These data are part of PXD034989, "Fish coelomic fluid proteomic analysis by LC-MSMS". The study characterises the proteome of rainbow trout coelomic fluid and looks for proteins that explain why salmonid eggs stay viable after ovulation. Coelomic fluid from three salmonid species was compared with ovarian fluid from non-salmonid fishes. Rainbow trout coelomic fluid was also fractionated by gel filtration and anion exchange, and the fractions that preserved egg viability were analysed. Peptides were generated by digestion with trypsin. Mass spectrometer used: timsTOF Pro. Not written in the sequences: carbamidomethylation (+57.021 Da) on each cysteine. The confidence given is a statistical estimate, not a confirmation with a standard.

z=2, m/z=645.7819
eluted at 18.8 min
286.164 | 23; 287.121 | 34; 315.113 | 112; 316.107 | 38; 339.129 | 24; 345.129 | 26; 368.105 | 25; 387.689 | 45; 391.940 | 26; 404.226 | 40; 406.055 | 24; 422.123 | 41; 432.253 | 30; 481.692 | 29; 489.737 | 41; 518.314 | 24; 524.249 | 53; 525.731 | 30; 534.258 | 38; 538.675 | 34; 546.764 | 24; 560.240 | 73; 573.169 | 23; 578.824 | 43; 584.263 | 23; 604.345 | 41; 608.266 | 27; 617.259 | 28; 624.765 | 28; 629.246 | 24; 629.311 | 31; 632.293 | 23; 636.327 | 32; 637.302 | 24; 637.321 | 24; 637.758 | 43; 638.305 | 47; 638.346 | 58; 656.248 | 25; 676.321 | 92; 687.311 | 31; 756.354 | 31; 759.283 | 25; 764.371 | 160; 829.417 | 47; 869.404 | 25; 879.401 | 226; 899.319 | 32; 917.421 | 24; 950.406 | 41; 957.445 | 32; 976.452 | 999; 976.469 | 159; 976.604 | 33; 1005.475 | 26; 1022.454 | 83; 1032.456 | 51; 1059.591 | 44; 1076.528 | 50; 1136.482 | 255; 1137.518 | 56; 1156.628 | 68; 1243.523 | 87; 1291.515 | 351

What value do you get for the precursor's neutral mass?
Multiplying (m/z − 1.00728) by 2 gives a neutral mass of 1289.549 Da.

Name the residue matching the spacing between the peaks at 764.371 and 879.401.
The distance between the peaks is 115.030, which fits the residue mass of aspartate (D), 115.027.

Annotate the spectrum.
y3 +TQR (404.226), y5 +SI (604.345), y6 +C (764.371), y7 +D (879.401), y8 +P (976.452), y9 +C (1136.482), b3 +GPC (315.113), y10-H2O 2+ (608.266), a3 (287.121)

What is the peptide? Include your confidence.
GPCPDCSITQR 99%

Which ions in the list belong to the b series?
b3.

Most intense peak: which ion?
At m/z 976.452 the ion is y8, which denotes the last 8 residues (PDCSITQR), charge 1+.

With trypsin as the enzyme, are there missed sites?
No site was missed.

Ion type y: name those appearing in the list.
y3, y5, y6, y7, y8 and y9.